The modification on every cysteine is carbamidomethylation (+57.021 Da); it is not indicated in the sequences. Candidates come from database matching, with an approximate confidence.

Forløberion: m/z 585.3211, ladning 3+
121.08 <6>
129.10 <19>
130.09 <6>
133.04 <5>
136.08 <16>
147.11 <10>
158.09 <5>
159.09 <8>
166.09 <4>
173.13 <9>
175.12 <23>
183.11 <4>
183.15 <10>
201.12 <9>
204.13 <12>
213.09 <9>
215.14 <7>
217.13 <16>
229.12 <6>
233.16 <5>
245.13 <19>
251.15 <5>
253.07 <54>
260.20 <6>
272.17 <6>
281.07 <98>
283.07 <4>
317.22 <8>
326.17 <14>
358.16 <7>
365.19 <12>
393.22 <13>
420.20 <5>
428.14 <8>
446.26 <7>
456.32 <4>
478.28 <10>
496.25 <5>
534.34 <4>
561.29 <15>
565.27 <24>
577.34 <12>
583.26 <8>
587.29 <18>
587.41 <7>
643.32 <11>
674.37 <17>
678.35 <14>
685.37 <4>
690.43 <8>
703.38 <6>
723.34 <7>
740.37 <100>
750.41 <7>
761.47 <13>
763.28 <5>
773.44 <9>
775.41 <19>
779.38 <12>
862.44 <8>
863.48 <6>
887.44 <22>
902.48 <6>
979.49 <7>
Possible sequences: {"NLHIVLAMSPIGDAFR": "99%"}
Modifications: none; Monoisotopic mass: 1752.9345 Da; Explained intensity: 19%; Backbone bonds with an ion: 11 of 15; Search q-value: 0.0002; Measured neutral mass: 1752.941 Da; Residues the ladder does not order: N1-H3, G12-D13, A14-F15
Ion assignments: 175.12 -> y1; 393.22 -> y3; 565.27 -> y5; 678.35 -> y6; 775.41 -> y7; 862.44 -> y8; 365.19 -> b3; 478.28 -> b4; 577.34 -> b5; 690.43 -> b6; 761.47 -> b7; 158.09 -> y1-NH3

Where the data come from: Species sampled: Ovis aries. Label-free shotgun proteomics of sperm from tropically adapted hair rams classified as high or low semen freezability based on the loss of post-thaw motility. Each ram contributed two pooled sperm samples, from odd- and even-numbered collection days, each run in technical duplicate. The aim was to find proteins linked to sperm cryotolerance. Sample details: strain: hair sheep. The sample was digested using trypsin. Measurements were performed with Q Exactive Plus as the instrument.